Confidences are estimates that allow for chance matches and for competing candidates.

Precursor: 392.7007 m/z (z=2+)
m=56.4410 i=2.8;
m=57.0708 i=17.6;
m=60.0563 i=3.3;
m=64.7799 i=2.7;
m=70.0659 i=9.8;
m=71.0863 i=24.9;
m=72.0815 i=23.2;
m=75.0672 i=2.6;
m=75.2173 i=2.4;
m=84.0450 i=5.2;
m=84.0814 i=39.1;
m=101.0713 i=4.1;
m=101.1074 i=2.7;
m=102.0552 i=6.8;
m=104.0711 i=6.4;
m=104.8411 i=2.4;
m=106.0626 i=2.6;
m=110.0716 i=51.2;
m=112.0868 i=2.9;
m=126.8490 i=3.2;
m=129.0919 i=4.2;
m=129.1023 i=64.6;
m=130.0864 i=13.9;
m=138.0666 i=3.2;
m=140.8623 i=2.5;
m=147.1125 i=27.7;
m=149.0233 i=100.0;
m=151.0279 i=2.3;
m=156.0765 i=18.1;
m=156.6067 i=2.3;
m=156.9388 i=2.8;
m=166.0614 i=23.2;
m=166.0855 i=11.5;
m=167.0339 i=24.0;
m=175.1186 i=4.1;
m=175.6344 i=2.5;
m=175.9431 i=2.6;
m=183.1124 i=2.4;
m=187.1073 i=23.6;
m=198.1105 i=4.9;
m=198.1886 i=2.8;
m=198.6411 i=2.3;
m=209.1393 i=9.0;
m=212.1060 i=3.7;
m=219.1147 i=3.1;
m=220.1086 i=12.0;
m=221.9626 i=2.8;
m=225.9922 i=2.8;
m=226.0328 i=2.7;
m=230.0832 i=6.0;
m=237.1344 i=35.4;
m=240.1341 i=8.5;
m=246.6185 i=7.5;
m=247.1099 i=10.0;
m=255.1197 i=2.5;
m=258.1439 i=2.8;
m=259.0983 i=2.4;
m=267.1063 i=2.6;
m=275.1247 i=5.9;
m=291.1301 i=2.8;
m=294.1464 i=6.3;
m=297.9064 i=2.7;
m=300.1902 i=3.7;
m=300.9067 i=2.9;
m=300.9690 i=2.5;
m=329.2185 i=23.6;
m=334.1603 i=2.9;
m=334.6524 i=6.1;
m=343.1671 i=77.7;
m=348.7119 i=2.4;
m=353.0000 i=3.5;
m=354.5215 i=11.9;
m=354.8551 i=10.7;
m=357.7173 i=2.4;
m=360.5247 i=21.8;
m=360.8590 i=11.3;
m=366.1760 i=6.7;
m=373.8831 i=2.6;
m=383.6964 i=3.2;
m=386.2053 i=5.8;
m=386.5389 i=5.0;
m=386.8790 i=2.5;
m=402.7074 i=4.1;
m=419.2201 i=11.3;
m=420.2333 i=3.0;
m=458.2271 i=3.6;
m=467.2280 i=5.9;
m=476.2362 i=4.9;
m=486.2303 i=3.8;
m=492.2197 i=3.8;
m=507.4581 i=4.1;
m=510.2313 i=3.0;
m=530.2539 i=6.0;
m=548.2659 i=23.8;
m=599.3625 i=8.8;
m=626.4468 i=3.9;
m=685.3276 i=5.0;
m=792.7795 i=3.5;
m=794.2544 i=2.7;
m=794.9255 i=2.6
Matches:
1) VHEGSQK | 0.99
Elemental formula: C32H53N11O12 | Bonds covered: 6 of 6 | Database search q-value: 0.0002 | Species: Homo sapiens | Precursor neutral mass: 783.387 Da | Residues whose order the peaks leave open: none
Annotated peaks:
* 72.0815 = Imm-V
* 84.0450 = Imm-E-H2O
* 84.0814 = Imm-K-NH3
* 101.0713 = Imm-Q
* 101.1074 = Imm-K
* 102.0552 = Imm-E
* 110.0716 = Imm-H
* 129.1023 = y1-H2O
* 130.0864 = y1-NH3
* 147.1125 = y1
* 209.1393 = a2
* 212.1060 = b4²⁺
* 237.1344 = b2
* 258.1439 = y2-NH3
* 334.1603 = y6-H2O²⁺
* 334.6524 = y6-NH3²⁺
* 343.1671 = y6²⁺
* 366.1760 = b3
* 383.6964 = precursor-H2O²⁺
* 419.2201 = y4
* 492.2197 = b5-H2O
* 510.2313 = b5
* 530.2539 = y5-H2O
* 548.2659 = y5
* 685.3276 = y6

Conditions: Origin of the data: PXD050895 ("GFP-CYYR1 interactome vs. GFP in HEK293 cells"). Sample organism: Homo sapiens. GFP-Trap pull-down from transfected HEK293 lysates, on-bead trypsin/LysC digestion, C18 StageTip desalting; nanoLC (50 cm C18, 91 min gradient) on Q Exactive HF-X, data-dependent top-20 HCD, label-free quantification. Experimental condition: strain: HEK293; material: cell lysate; extract: GFP-Trap affinity pull-down. The proteins had been digested by trypsin. The measurements used Q Exactive HF-X as the mass spectrometer and HCD for fragmentation.